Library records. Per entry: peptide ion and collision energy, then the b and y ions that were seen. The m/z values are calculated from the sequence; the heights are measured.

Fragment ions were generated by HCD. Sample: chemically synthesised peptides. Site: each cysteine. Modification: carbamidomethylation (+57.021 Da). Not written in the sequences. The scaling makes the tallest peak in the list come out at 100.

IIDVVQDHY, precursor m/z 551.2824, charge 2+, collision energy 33
182.081 1 y1
227.175 45 b2
319.140 72 y2
342.202 48 b3
434.167 38 y3
441.271 4 b4
562.226 25 y4
661.294 37 y5
760.362 20 y6
875.389 100 y7
988.473 19 y8

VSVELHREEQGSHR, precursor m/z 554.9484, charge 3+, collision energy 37
175.119 23 y1
187.108 17 b2
312.178 2 y2
415.219 1 b4
456.231 5 y4
499.742 14 y8++
568.271 32 y9++
584.290 9 y5
624.813 51 y10++
689.335 69 y11++
713.333 3 y6
738.869 42 y12++
782.385 100 y13++
842.375 6 y7

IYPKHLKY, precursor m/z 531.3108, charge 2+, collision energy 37
182.081 22 y1
277.155 20 b2
280.663 2 y4++
310.176 43 y2
344.711 3 y5++
393.237 61 y6++
423.260 16 y3
474.769 13 y7++
560.319 71 y4
639.361 17 b5
688.414 24 y5
752.445 3 b6
785.467 100 y6
948.530 9 y7

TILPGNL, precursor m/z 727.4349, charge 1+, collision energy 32
215.139 18 b2
246.145 11 y2
303.166 5 y3
328.223 2 b3
400.219 100 y4
513.303 15 y5

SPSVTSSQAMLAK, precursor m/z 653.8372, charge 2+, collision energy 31
147.113 9 y1
185.092 38 b2
218.150 13 y2
272.124 26 b3
331.234 12 y3
371.193 7 b4
462.274 11 y4
468.745 1 y9++
472.240 5 b5
533.312 9 y5
610.321 18 y12++
661.370 5 y6
748.402 16 y7
774.363 4 b8
835.434 41 y8
845.400 5 b9
936.482 100 y9
976.440 3 b10
1035.550 23 y10
1122.582 40 y11